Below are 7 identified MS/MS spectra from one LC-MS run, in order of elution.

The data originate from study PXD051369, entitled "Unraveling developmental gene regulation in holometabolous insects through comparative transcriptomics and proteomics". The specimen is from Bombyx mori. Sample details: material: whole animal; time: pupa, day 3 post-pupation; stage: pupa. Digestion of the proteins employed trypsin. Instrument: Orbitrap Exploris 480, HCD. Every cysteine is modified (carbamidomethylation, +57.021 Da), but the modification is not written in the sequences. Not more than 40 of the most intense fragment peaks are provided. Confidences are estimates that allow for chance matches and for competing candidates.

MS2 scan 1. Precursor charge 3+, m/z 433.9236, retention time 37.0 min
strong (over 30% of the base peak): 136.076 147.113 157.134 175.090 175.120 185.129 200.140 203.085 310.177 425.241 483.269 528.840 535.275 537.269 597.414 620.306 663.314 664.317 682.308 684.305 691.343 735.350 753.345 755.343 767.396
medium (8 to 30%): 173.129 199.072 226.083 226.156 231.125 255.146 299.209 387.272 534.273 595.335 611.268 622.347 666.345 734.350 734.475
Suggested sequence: ENPPKHPLVIR [99%]
Modified residues: none
Calculated mass: 1298.7459 Da
Error: +2.4 ppm
Matched intensity: 18%
Species: Bombyx mori
Assignments: y_1+ = 175.12, y_5+ = 597.41, y_9++ = 528.84, y_5++ = 299.21, y_3+ = 387.27, y_6+ = 734.48, b_2-H2O+ = 226.08

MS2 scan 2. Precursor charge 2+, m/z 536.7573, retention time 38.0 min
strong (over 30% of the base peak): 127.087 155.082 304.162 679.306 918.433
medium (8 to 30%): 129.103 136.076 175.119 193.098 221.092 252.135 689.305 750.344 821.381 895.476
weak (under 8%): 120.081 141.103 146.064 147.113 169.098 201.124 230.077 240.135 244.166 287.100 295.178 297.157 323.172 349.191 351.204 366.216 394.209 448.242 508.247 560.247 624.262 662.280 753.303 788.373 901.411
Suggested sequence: GPPAAPYDER [99%]
Modified residues: none
Calculated mass: 1071.4985 Da
Error: +1.4 ppm
Matched intensity: 78%
Assignments: y_8+ = 918.43, a_2+ = 127.09, b_2+ = 155.08, y_5+ = 679.31, y_2+ = 304.16, y_7+ = 821.38, y_6+ = 750.34, y_1+ = 175.12, Imm-Y = 136.08, b_3+ = 252.14, b_5+ = 394.21, b_4+ = 323.17, int PA = 169.10, y_5-NH3+ = 662.28, int PA-CO = 141.10, int PAA = 240.14, a_5+ = 366.22, y_9++ = 508.25, a_4+ = 295.18, y_8-NH3+ = 901.41

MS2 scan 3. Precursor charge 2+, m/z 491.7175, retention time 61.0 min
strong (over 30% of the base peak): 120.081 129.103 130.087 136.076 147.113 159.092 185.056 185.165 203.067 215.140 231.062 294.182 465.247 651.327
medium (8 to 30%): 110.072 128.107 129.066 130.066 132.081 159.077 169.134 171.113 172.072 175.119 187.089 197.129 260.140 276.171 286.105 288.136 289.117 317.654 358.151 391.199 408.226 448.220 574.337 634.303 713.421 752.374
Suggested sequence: DDTWGNFK [99%]
Modified residues: none
Calculated mass: 981.4192 Da
Error: +1.3 ppm
Matched intensity: 67%
Assignments: y_4+ = 465.25, Imm-F = 120.08, Imm-W = 159.09, y_1-H2O+ = 129.10, y_1+ = 147.11, y_5+ = 651.33, b_2+ = 231.06, a_2+ = 203.07, y_2+ = 294.18, y_1-NH3+ = 130.09, y_6+ = 752.37, int TW-CO = 260.14, int WGN = 358.15, y_3+ = 408.23, int GN = 172.07, y_4-NH3+ = 448.22, int TW = 288.14, y_2-H2O+ = 276.17, y_5-NH3++ = 317.65, y_5-NH3+ = 634.30, y_3-NH3+ = 391.20

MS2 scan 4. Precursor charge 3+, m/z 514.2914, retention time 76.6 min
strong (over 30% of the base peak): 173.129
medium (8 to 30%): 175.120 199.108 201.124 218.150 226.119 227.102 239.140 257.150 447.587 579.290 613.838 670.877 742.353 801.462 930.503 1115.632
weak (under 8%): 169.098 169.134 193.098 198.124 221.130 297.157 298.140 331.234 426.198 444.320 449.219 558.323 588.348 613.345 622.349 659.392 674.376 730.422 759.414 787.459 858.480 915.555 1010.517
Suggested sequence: TVPQAEKLDDLLAK [99%]
Modified residues: none
Calculated mass: 1539.8508 Da
Error: +1.0 ppm
Matched intensity: 59%
Species: Bombyx mori
Assignments: a_2+ = 173.13, int PQ = 226.12, y_12++ = 670.88, b_2+ = 201.12, y_2+ = 218.15, y_12+++ = 447.59, y_10+ = 1115.63, y_11-NH3++ = 613.84, y_7+ = 787.46, y_11-H2O++ = 613.35, y_6+ = 674.38, int PQA = 297.16, int PQ-CO = 198.12, int PQAE = 426.20, y_4+ = 444.32, y_10++ = 558.32, y_8+ = 915.56, y_11++ = 622.35, y_3+ = 331.23

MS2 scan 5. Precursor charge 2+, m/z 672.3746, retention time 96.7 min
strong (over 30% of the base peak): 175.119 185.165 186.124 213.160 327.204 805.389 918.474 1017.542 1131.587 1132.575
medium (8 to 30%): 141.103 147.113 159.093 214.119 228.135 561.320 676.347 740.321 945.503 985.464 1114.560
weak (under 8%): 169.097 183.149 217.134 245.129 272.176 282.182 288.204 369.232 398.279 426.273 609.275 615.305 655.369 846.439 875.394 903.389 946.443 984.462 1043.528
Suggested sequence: VLNVLEDCIIR [99%]
Modified residues: only the fixed ones
Calculated mass: 1342.7279 Da
Error: +5.0 ppm
Matched intensity: 74%
Species: Bombyx mori
Assignments: y_7+ = 918.47, y_9+ = 1131.59, a_2+ = 185.17, y_6+ = 805.39, b_3+ = 327.20, b_2+ = 213.16, y_1+ = 175.12, y_8+ = 1017.54, int NV-CO = 186.12, y_4+ = 561.32, y_5+ = 676.35, int LN = 228.14, int NV = 214.12, y_9-NH3+ = 1114.56, a_4+ = 398.28, b_4+ = 426.27, y_2+ = 288.20

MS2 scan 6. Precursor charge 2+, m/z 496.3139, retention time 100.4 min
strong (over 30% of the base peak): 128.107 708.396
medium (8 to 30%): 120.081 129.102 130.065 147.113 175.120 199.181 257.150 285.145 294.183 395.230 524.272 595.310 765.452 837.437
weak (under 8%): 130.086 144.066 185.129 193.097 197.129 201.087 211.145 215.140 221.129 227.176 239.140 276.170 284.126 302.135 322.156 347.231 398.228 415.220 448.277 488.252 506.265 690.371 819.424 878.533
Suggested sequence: LLGFITSLK [99%]
Modified residues: none
Calculated mass: 990.6114 Da
Error: +1.9 ppm
Matched intensity: 22%
Species: Bombyx mori
Assignments: a_2+ = 199.18, y_7+ = 765.45, y_1+ = 147.11, y_1-H2O+ = 129.10, Imm-F = 120.08, b_2+ = 227.18, y_1-NH3+ = 130.09, y_8+ = 878.53, y_4+ = 448.28, y_3+ = 347.23

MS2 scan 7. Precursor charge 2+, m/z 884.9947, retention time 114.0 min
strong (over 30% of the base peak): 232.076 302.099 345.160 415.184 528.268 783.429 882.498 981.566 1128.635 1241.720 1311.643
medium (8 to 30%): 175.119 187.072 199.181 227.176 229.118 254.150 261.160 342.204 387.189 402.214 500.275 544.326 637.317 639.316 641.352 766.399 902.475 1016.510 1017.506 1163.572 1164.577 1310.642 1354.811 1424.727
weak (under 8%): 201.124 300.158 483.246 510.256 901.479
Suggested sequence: DADLLIFVVPHQFVR [99%]
Modified residues: none
Calculated mass: 1767.9672 Da
Error: +4.3 ppm
Matched intensity: 70%
Assignments: y_9+ = 1128.64, y_6+ = 783.43, b_3+ = 302.10, b_4+ = 415.18, y_10+ = 1241.72, b_5+ = 528.27, y_7+ = 882.50, y_8+ = 981.57, a_4+ = 387.19, y_1+ = 175.12, y_11+ = 1354.81, b_6+ = 641.35, int LL = 227.18, a_5+ = 500.28, b_2+ = 187.07, int LL-CO = 199.18, int DLL = 342.20, int IF = 261.16, int DL = 229.12, y_6-NH3+ = 766.40, int ADL = 300.16, int DL-CO = 201.12, b_5-H2O+ = 510.26